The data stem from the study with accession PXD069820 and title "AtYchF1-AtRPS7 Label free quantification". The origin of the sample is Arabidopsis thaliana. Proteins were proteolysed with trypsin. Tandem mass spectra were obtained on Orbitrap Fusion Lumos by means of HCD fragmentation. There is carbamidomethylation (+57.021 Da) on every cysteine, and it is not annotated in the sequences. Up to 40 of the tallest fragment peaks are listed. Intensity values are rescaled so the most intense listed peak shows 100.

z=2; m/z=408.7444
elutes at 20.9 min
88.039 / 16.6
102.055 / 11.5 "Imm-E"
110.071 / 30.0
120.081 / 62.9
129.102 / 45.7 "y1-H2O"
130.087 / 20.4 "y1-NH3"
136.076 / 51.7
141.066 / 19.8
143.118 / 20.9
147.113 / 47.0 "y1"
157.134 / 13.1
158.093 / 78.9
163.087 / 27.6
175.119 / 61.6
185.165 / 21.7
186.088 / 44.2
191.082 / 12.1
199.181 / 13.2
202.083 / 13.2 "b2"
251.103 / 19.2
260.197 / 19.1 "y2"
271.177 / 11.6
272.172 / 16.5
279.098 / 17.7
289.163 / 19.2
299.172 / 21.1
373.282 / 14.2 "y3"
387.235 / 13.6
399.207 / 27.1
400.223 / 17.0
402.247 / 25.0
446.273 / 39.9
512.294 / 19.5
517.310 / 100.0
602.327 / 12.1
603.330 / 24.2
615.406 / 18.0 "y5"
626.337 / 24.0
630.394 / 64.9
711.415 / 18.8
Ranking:
1) SNEILIK (prob. 85%)
Modifications: none
Calculated mass: 815.4753 Da
Intensity explained: 16%